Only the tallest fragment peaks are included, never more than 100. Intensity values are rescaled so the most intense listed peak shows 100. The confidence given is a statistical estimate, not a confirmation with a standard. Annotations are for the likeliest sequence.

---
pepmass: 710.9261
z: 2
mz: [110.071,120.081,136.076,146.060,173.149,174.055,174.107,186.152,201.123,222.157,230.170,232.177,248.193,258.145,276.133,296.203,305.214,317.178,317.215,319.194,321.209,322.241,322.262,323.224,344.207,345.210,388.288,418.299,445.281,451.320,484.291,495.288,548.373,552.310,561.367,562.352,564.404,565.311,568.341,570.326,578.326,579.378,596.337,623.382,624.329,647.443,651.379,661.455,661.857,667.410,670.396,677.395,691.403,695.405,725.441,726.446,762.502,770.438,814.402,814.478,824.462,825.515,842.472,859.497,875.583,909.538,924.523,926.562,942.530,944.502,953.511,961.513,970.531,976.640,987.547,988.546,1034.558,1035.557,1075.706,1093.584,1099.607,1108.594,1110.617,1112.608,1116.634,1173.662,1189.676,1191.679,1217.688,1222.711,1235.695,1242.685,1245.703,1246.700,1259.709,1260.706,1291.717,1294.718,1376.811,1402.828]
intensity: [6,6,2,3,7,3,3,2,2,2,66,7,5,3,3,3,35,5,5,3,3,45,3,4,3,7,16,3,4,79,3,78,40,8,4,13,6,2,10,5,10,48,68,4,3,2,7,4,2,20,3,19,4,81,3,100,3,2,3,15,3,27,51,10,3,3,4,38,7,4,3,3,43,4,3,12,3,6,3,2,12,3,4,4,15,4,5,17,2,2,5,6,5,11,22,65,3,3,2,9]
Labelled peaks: y1 +K[+304.2071] 451.320; y2 +Q 579.378; y3 +F 726.446; y4 +V 825.515; b3 +[+304.2071]-SGF 596.337; b4 +V 695.405; b5 +F 842.472; b6 +Q 970.531; y2-18 561.367; y2-17 562.352; b3-18 578.326; b4-18 677.395; b5-18 824.462; b6-17 953.511; a3 568.341; a4 667.410; a5 814.478; a6 942.530; int. FQ 276.133; immonium F 120.081; tag ion 305.214
Hits: {"[+304.2071]-SGFVFQK[+304.2071]": 0.70}
Neutral mass: 1419.838 Da

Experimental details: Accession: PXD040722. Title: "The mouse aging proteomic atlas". Organism(s): Mus musculus. The sample: strain: C57BL/6J; genotype: wild type; mixed in run: ages 6, 15, 24 and 30 months. Proteolysis: trypsin. Acquired on Orbitrap Fusion Lumos.